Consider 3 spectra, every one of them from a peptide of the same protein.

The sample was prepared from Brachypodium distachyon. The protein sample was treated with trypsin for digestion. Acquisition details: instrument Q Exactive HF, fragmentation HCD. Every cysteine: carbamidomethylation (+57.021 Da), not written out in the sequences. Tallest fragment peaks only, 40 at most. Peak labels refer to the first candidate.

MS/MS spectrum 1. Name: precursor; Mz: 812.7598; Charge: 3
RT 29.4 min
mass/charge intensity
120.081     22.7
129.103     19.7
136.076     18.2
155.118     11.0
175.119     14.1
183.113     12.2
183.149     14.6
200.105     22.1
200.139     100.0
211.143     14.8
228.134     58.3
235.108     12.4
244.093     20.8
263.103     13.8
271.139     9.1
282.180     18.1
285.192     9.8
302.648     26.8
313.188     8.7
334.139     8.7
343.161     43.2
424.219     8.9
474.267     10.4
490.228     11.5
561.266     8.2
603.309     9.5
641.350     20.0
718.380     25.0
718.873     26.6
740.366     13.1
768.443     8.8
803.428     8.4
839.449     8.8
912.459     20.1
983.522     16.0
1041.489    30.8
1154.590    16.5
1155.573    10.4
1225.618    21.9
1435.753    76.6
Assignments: a2 (200.139) | y13 (1435.753) | b2 (228.134) | b3 (343.161) | y9 (1041.489) | y13²⁺ (718.380) | imm F (120.081) | internal AQ (200.105) | y11 (1225.618) | y8 (912.459) | internal PLA (282.180) | y10 (1154.590) | internal LP (211.143) | internal LP-CO (183.149) | y1 (175.119) | internal DF (263.103) | y6 (740.366) | internal DF-CO (235.108) | b4 (490.228) | y4 (474.267) | y5 (603.309) | internal AQA (271.139) | internal AAGL (313.188) | internal DFA (334.139) | y15²⁺ (803.428) | b5 (561.266)
Candidate: NIDFAQAAGLPLAIETAHEGLER
Conf.: firm, 99%
Other contenders: none

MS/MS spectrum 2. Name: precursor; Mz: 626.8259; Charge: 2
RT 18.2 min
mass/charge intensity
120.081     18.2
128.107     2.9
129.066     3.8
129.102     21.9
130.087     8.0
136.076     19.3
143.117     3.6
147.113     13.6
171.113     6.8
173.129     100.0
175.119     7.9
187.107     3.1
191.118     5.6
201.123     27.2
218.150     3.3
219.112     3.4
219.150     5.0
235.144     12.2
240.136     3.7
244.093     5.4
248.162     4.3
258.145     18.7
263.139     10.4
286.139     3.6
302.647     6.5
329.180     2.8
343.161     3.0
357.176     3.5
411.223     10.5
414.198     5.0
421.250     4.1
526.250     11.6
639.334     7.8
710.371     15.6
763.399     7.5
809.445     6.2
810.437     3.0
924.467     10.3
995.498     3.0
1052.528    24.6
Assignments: a2 (173.129) | b2 (201.123) | y10 (1052.528) | y1-H2O (129.102) | imm Y (136.076) | b3 (258.145) | y6 (710.371) | y1 (147.113) | y4 (526.250) | y3 (411.223) | y8 (924.467) | y1-NH3 (130.087) | y5 (639.334) | internal LG (171.113) | y7 (809.445) | internal GAD (244.093) | y2 (248.162) | internal GA (129.066) | b3-H2O (240.136) | internal ADV (286.139) | internal LG-CO (143.117) | internal LGAD (357.176) | y9 (995.498) | internal GADV (343.161) | b4 (329.180)
Candidate: SLGADVAIDYTK
Conf.: firm, 99%
Other contenders: none

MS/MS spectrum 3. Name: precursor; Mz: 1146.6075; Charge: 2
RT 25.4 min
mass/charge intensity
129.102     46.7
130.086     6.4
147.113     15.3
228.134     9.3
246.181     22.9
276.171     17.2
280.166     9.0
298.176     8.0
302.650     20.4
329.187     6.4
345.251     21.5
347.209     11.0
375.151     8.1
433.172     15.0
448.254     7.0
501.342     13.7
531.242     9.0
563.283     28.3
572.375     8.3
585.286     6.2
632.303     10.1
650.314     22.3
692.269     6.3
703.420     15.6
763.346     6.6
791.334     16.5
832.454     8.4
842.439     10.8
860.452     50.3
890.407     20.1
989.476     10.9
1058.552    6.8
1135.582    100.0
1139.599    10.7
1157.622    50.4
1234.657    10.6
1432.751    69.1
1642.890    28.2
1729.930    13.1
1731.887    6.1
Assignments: y11 (1135.582) | y14 (1432.751) | b11 (1157.622) | b8 (860.452) | y1-H2O (129.102) | b5 (563.283) | y16 (1642.890) | y2 (246.181) | b6 (650.314) | y3 (345.251) | b2 (276.171) | y7 (703.420) | y1 (147.113) | internal PGYD (433.172) | y5 (501.342) | y17 (1729.930) | b3 (347.209) | b8-H2O (842.439) | b11-H2O (1139.599) | y12 (1234.657) | b6-H2O (632.303) | internal AGV (228.134) | internal SPL-H2O (280.166) | a8 (832.454) | y6 (572.375) | internal ATDS (375.151) | internal SPL (298.176) | b4 (448.254) | b10 (1058.552) | y1-NH3 (130.086)
Candidate: FKATDSPLPTVPGYDMAGVVVK
Conf.: firm, 99%
Other contenders: none

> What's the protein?
Enoyl reductase (ER) domain-containing protein (LOC100825430, I1I6Q9).

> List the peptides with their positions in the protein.
FKATDSPLPTVPGYDMAGVVVK (127-148), NIDFAQAAGLPLAIETAHEGLER (197-219), SLGADVAIDYTK (268-279).

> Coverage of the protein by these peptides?
57 of 384 residues; coverage 15%.